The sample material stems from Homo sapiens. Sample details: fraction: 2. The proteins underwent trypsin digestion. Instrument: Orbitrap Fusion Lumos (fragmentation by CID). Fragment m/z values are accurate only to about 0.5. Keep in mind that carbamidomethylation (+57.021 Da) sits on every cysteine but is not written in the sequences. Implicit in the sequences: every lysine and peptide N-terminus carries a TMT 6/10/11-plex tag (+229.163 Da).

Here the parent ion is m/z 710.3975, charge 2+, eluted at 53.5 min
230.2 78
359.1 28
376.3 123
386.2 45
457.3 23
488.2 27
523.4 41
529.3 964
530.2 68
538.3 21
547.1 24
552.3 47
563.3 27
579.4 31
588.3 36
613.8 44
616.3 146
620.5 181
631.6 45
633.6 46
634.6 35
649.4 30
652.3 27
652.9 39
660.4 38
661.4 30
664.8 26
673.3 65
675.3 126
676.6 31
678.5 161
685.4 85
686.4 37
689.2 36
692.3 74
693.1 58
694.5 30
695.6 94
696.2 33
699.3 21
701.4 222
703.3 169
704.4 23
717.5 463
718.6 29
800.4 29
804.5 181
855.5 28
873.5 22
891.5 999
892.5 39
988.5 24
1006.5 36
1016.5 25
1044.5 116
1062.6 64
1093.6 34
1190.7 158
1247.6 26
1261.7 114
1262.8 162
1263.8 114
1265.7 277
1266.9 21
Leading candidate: PSDSSPPFK (99%)
PTMs: only the fixed ones
Monoisotopic mass: 1418.7811 Da
Share of listed intensity explained: 65%
Backbone bonds with an ion: 8 of 8
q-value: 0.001
Source protein: Cytosolic phospholipase A2 (PLA2G4A, P47712)
Position in protein: 580-588
Protein's organism: Homo sapiens
Measured neutral mass: 1418.780 Da
Order not fixed by the main ion series: none
Peak assignments: 376.3 is y1, 523.4 is y2, 529.3 is b3, 530.2 is b3 M+1, 588.3 is a4, 616.3 is b4, 620.5 is y3, 675.3 is a5, 685.4 is b5-H2O, 686.4 is b5-H2O M+1, 701.4 is precursor-H2O++, 703.3 is b5, 704.4 is b5 M+1, 717.5 is y4, 718.6 is y4 M+1, 800.4 is b6, 804.5 is y5, 873.5 is y6-H2O, 891.5 is y6, 892.5 is y6 M+1, 988.5 is y7-H2O, 1006.5 is y7, 1016.5 is a8, 1044.5 is b8, 1093.6 is y8